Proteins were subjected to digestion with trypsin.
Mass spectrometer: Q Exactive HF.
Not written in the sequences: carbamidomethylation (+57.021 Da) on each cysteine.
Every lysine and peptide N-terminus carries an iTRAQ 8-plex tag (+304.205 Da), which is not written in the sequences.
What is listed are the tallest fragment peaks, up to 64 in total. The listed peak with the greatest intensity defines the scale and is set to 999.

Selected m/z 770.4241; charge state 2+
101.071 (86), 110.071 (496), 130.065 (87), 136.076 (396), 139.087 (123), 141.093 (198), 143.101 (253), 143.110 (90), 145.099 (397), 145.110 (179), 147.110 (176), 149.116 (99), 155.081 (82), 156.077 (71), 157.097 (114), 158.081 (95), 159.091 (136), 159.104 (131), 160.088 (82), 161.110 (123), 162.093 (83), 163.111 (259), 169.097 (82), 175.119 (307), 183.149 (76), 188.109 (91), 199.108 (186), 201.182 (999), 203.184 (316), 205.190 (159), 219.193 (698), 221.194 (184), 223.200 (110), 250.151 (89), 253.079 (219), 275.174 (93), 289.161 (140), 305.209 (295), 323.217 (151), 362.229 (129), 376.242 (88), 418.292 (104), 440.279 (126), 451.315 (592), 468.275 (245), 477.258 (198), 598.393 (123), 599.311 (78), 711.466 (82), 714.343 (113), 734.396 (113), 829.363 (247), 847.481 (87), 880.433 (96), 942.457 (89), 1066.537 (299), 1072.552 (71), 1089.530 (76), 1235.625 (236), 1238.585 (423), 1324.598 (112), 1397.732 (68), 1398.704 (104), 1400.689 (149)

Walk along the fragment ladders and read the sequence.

Precursor m/z = 770.4241, charge = 2+, neutral mass = 1538.834 Da.

y ions read from the C-terminal end; the starting point is water plus a proton (19.018):
y1 451.315: +432.297 = K(+304.21)
y2 598.393: +147.078 = F
y3 711.466: +113.073 = L/I
y ion 1072.552: +361.086 = an unresolved gap
Remainder from the last y ion to MH+: 467.29 = Y with the terminal +304.21

b series, N-terminal end first, starting from the mass of a proton (1.007):
b1 468.275: +467.268 = Y with the terminal +304.21
b2 599.311: +131.036 = M
b3 714.343: +115.032 = D
b4 829.363: +115.020 = maybe D
b5 942.457: +113.094 = L/I
b6 1089.530: +147.073 = F
End of the b ladder to MH+ - H2O: 432.30 = K(+304.21)

These steps get as far as YMD[gap 115.020]LFK, leaving the gaps open. Mass does not tell L from I, so L stands for either.

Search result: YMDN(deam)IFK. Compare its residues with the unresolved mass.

N(deam) accounts for the 115.020 gap (calc. 115.027).
The peptide's calculated mass is 1538.826 Da.

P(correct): 0.99
Explained peaks:
imm. Y: 136.076
intact tag: 305.209
a1: 440.279
y1: 451.315
b1: 468.275
y2: 598.393
b2: 599.311
y3: 711.466
b3: 714.343
b4: 829.363
b5: 942.457
y6: 1072.552
b6: 1089.530